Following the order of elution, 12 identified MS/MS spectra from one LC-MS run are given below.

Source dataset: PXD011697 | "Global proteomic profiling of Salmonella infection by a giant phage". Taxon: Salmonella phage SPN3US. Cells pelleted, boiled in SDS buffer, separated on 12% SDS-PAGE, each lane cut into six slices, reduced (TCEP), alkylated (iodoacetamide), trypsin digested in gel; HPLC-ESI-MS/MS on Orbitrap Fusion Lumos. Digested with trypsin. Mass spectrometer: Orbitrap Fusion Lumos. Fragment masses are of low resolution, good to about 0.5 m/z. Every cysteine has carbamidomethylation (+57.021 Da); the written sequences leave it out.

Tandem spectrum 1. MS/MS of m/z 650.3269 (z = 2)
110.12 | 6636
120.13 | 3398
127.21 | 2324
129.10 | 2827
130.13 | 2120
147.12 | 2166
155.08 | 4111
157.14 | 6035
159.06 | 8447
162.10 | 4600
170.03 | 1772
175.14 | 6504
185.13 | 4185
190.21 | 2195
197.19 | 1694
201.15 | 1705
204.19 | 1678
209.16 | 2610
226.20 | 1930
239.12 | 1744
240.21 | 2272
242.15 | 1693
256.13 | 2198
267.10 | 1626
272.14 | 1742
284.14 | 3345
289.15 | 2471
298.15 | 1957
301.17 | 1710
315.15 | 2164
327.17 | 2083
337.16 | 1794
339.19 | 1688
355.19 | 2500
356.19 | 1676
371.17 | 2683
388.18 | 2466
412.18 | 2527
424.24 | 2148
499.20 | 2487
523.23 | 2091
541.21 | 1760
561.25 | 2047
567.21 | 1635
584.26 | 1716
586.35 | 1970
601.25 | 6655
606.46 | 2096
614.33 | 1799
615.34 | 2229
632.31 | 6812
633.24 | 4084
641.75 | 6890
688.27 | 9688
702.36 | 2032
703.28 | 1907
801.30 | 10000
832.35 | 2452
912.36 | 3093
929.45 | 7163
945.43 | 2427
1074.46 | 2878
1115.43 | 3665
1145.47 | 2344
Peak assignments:
175.14 → y1
289.15 → y2
601.25 → y5
301.17 → y5^2
688.27 → y6
801.30 → y7
929.45 → y8
1115.43 → y9
185.13 → b2
371.17 → b3
499.20 → b4
272.14 → y2-NH3
157.14 → a2 or y1-H2O
584.26 → y5-NH3 or a5
641.75 → precursor-H2O^2
159.06 → imm. W
Assignment: SPWQLSPQSNR, very strong, 99%

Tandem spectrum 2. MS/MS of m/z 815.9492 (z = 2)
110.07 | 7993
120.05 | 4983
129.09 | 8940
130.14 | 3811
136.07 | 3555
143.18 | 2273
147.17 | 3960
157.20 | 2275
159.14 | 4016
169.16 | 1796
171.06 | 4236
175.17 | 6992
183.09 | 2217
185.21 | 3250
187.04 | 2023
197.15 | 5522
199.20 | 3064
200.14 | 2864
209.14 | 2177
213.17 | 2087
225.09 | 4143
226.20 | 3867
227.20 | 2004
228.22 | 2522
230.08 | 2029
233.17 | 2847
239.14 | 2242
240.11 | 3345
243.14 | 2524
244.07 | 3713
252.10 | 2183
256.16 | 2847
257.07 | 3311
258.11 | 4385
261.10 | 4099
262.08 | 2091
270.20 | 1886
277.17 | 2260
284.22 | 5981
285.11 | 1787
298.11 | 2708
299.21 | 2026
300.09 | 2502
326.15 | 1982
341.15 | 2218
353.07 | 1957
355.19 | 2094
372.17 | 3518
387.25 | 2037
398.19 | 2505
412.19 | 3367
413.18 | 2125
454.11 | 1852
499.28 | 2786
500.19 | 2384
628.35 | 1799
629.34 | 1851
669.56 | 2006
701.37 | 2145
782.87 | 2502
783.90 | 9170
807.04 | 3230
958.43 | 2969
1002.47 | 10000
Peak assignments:
147.17 → y1
171.06 → b2
355.19 → b4
129.09 → y1-H2O
143.18 → a2
256.16 → a3
284.22 → y2 or b3
807.04 → precursor-H2O^2
110.07 → imm. H
Assignment: VAIAQDDVALTLHHK, strong, 90%

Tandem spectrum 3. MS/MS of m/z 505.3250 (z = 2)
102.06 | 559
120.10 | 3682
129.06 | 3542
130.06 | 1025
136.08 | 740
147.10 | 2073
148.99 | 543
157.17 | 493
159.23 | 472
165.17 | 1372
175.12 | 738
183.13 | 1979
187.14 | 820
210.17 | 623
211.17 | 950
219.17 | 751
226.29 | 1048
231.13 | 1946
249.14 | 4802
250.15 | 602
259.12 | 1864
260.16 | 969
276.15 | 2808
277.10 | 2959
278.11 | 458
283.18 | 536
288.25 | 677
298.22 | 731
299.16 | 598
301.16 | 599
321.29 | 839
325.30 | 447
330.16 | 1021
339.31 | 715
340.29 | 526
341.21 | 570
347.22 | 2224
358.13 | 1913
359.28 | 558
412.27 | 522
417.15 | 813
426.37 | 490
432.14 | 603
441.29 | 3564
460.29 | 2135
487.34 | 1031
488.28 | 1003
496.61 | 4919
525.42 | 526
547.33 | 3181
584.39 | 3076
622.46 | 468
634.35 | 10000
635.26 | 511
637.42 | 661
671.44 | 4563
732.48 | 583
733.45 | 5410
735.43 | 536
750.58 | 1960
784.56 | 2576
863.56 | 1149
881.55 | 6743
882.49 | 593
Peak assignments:
147.10 → y1
487.34 → y5
584.39 → y6
671.44 → y7
784.56 → y8
881.55 → y9
441.29 → y9^2
226.29 → b2
339.31 → b3
426.37 → b4
637.42 → b7
750.58 → b8
863.56 → b9
129.06 → y1-H2O
412.27 → y4-H2O
321.29 → b3-H2O
732.48 → b8-H2O
733.45 → b8-NH3
496.61 → precursor-H2O^2
882.49 → y9+i
Assignment: KPISPGGLLK, very strong, 99%

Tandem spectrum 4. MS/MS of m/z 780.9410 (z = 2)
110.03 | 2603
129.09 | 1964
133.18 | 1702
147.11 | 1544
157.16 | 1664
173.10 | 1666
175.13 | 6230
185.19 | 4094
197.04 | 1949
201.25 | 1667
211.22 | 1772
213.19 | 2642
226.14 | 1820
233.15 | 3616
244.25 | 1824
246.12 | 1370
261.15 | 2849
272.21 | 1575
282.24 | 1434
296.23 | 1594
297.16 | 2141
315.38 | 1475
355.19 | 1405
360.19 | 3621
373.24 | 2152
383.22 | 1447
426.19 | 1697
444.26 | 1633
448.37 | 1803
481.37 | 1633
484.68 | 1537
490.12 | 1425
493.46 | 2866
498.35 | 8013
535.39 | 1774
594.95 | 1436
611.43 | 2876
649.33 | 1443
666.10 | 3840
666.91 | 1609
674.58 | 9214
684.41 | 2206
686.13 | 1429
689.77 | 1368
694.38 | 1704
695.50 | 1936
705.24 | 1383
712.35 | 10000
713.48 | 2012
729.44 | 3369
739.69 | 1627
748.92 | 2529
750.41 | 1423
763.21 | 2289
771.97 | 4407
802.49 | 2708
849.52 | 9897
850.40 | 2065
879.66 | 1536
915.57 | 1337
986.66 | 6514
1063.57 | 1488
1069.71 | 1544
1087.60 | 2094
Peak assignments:
175.13 → y1
498.35 → y4
611.43 → y5
849.52 → y7
986.66 → y8
1087.60 → y9
594.95 → y10^2
213.19 → b2
373.24 → b3
1063.57 → b9
157.16 → y1-H2O
383.22 → y3-H2O
695.50 → y6-NH3
355.19 → b3-H2O
694.38 → b6-H2O
185.19 → a2
712.35 → b6 or y6
771.97 → precursor-H2O^2
110.03 → imm. H
850.40 → y7+i
Assignment: LVCTTHHTIPLLR, very strong, 99%

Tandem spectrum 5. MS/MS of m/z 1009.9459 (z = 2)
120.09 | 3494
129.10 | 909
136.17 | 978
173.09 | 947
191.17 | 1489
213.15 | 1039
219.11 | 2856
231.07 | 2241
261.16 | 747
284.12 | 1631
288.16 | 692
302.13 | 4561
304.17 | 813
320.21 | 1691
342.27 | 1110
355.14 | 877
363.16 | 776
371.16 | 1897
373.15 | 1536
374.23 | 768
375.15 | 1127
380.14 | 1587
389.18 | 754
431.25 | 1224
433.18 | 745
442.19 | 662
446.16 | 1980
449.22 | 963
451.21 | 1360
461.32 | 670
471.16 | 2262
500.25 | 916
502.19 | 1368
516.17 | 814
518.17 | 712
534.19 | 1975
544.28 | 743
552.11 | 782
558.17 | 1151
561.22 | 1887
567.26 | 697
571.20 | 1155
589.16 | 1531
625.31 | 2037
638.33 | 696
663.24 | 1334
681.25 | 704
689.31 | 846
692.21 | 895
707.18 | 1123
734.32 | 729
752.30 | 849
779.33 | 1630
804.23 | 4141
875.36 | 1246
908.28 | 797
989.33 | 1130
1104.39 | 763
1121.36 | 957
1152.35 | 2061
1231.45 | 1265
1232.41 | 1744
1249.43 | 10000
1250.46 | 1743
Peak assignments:
261.16 → y2
375.15 → y3
446.16 → y4
561.22 → y5
692.21 → y6
779.33 → y7
908.28 → y8
1152.35 → y10
1249.43 → y11
625.31 → y11^2
219.11 → b2
320.21 → b3
449.22 → b4
129.10 → y1-H2O
544.28 → y5-NH3
302.13 → b3-H2O
431.25 → b4-H2O
502.19 → b5-H2O
589.16 → b6-H2O
752.30 → b7-H2O
191.17 → a2
136.17 → imm. Y
1250.46 → y11+i
Assignment: FATEASYPPFESMDANNK, very strong, 99%

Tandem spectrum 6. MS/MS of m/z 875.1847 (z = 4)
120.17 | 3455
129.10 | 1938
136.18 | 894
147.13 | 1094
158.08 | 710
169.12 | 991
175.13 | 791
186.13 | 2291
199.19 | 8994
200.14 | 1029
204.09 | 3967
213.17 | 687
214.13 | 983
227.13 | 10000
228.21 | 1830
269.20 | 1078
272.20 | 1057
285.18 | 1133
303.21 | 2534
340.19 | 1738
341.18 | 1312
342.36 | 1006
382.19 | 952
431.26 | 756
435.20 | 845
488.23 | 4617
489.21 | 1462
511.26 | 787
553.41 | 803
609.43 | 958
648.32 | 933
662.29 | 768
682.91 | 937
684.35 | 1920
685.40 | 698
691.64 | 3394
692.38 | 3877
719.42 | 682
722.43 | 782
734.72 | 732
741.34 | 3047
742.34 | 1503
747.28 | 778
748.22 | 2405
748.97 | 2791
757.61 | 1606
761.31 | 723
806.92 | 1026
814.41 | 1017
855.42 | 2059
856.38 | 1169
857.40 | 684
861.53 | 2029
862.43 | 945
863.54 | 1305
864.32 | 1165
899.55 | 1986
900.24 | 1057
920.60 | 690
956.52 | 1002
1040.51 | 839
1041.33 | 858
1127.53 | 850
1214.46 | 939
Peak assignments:
147.13 → y1
204.09 → y2
303.21 → y3
431.26 → y4
488.23 → y5
684.35 → y7
741.34 → y8
855.42 → y9
1040.51 → y11
1127.53 → y12
1214.46 → y13
227.13 → b2
340.19 → b3
722.43 → b14^2
861.53 → b16^2
129.10 → y1-H2O
186.13 → y2-H2O
285.18 → y3-H2O
814.41 → y17-H2O^2
662.29 → b6-H2O
719.42 → b7-H2O
199.19 → a2
120.17 → imm. F
136.18 → imm. Y
489.21 → y5+i
685.40 → y7+i
742.34 → y8+i
856.38 → y9+i
Assignment: LILPDQGLHVDGGQYDMVNAFSSGQNGPVGQVGK, strong, 90%

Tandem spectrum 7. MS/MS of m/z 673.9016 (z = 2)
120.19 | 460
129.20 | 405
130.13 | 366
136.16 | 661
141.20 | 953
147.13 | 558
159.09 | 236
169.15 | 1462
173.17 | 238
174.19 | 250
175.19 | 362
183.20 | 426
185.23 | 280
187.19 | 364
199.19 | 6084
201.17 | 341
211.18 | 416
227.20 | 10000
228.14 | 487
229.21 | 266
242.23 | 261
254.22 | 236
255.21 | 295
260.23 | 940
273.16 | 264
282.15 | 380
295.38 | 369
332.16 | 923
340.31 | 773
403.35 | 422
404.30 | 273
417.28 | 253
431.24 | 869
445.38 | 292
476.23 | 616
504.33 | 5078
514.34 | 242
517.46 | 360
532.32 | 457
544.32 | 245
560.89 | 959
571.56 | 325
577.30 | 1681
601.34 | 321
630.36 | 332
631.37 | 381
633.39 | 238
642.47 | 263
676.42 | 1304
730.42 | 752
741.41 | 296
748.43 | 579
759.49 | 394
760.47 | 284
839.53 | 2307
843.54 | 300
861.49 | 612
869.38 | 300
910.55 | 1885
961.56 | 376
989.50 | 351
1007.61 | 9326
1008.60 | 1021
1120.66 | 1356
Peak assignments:
147.13 → y1
260.23 → y2
476.23 → y4
577.30 → y5
676.42 → y6
839.53 → y7
910.55 → y8
1007.61 → y9
504.33 → y9^2
1120.66 → y10
560.89 → y10^2
227.20 → b2
340.31 → b3
129.20 → y1-H2O
242.23 → y2-H2O
989.50 → y9-H2O
199.19 → a2
843.54 → a8
136.16 → imm. Y
1008.60 → y9+i
Assignment: ILLPAYVTSELK, very strong, 99%

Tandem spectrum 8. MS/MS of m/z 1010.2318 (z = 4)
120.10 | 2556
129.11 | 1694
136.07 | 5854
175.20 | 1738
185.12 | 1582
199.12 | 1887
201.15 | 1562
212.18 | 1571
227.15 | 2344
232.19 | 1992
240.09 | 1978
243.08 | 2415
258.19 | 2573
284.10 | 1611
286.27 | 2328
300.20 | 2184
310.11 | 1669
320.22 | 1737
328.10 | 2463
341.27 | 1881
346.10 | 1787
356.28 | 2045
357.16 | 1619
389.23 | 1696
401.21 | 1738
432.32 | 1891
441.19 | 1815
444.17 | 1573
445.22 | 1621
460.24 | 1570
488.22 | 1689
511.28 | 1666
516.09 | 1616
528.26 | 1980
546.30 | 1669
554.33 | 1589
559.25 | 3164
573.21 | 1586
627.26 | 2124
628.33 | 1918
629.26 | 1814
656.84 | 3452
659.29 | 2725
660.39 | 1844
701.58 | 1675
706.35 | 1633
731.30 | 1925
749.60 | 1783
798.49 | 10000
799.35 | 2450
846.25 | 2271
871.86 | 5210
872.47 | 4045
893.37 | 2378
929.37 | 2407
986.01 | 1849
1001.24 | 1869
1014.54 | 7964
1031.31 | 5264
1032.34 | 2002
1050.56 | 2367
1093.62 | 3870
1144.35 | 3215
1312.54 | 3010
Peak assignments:
232.19 → y2
546.30 → y5
659.29 → y6
893.37 → y8
1312.54 → y12
656.84 → y12^2
706.35 → y13^2
798.49 → y15^2
871.86 → y16^2
929.37 → y17^2
986.01 → y18^2
1014.54 → y19^2
1093.62 → y21^2
559.25 → b5
731.30 → b7
846.25 → b8
1031.31 → b10
1144.35 → b11
328.10 → y3-NH3
120.10 → imm. F
136.07 → imm. Y
1032.34 → b10+i
Assignment: APMMQTADGQIEESYSISAGLDFPSVGPQHAYLNSIGR, very strong, 99%

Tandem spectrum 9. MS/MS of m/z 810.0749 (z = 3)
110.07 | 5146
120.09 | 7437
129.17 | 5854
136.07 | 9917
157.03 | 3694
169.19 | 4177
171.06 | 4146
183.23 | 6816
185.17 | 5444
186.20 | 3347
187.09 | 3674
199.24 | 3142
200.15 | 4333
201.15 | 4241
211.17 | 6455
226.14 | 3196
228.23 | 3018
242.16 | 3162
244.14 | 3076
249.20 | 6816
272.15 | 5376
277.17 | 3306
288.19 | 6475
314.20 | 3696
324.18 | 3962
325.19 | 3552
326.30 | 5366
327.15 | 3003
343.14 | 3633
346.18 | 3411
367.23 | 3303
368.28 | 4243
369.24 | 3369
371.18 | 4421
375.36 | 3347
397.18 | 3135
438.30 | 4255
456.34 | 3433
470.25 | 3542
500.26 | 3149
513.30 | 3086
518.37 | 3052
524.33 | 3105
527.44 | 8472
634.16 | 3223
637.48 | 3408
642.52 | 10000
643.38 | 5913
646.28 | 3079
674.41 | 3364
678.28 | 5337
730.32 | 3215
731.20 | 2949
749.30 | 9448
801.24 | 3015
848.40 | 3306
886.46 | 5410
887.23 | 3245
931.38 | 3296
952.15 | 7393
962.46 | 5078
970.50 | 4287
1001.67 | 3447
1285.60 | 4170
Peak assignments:
678.28 → y5
749.30 → y6
848.40 → y7
962.46 → y8
1285.60 → y11
187.09 → b2
646.28 → b6
Assignment: GEACEVALEALPLLNVAGWQCK, strong, 90%

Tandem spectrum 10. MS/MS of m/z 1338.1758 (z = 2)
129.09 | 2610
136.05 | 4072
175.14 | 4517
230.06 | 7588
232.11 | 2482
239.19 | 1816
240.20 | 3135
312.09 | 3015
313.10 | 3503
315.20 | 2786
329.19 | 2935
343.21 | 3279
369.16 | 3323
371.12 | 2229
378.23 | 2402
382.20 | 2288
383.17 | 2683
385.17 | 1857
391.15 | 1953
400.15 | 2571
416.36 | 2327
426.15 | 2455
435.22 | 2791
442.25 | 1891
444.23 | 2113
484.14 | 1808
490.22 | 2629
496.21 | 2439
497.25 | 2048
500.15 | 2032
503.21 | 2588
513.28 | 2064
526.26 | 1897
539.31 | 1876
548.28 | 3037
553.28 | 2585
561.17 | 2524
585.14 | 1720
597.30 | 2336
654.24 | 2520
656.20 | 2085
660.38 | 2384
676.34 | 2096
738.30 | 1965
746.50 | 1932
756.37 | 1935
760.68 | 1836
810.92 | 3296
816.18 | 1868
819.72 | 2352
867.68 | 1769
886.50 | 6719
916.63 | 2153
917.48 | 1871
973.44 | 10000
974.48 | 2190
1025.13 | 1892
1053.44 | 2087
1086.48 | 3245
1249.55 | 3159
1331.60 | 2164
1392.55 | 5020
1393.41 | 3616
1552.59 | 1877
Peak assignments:
175.14 → y1
435.22 → y3
548.28 → y4
676.34 → y5
886.50 → y7
973.44 → y8
1086.48 → y9
1249.55 → y10
1552.59 → y13
230.06 → b2
343.21 → b3
444.23 → b4
426.15 → b4-H2O
656.20 → b6-NH3
756.37 → b7-H2O
315.20 → a3
136.05 → imm. Y
974.48 → y8+i
Assignment: TQLTDNTWYTSDYISPLQLFIR, very strong, 99%

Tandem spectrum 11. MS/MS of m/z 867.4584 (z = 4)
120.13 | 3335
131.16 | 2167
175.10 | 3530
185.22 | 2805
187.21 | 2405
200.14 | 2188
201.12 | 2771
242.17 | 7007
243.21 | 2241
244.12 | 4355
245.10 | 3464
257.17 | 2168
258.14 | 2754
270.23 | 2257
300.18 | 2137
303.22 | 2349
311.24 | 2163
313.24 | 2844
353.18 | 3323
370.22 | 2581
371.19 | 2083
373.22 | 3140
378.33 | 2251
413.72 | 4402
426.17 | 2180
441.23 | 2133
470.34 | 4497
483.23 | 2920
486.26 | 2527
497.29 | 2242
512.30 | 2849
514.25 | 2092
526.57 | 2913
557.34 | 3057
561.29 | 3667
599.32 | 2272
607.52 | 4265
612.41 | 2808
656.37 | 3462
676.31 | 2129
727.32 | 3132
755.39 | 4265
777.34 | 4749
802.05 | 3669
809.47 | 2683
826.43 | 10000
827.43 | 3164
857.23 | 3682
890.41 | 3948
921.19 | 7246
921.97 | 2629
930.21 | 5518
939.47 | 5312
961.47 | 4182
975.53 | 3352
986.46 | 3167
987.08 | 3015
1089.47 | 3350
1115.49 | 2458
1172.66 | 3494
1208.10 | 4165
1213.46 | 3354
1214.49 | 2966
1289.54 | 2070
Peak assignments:
175.10 → y1
303.22 → y2
561.29 → y4
676.31 → y5
777.34 → y6
890.41 → y7
961.47 → y8
802.05 → y14^2
930.21 → y16^2
986.46 → y17^2
1115.49 → y19^2
1172.66 → y20^2
1208.10 → y21^2
242.17 → b2
313.24 → b3
441.23 → b4
512.30 → b5
599.32 → b6
300.18 → b6^2
656.37 → b7
755.39 → b8
378.33 → b8^2
826.43 → b9
939.47 → b10
809.47 → b9-NH3
1089.47 → y9 or b21^2
1289.54 → y11 or b25^2
827.43 → b9+i
Assignment: LQAQASGVALLADEQLQQLEASLQALTDEEKR, very strong, 99%

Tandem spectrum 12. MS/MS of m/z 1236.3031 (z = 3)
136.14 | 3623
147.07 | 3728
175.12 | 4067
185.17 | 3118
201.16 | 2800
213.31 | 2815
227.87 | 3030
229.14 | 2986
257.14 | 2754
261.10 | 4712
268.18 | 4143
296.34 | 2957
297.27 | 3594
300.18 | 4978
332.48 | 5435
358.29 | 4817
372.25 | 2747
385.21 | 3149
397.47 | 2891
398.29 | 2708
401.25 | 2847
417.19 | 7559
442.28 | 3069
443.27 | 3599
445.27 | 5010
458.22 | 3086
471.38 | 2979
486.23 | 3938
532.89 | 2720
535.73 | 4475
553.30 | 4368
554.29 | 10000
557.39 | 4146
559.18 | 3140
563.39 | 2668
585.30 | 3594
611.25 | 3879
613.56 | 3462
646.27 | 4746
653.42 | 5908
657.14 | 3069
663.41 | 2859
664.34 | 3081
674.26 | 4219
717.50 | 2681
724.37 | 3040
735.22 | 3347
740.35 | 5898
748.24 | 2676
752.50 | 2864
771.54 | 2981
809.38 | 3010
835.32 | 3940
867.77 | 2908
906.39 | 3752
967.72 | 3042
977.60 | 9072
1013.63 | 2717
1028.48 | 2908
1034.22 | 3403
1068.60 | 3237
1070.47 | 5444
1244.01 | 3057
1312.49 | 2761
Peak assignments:
175.12 → y1
417.19 → y4
554.29 → y5
653.42 → y6
740.35 → y7
1070.47 → y10
535.73 → y10^2
1312.49 → y12
977.60 → y19^2
1034.22 → y20^2
201.16 → b2
229.14 → b5^2
1013.63 → b10
771.54 → b15^2
553.30 → b6-NH3
752.50 → b8-H2O
Assignment: VTGQALTVNEQGEDVVIPGLFAVGEIACVSVHGANR, strong, 90%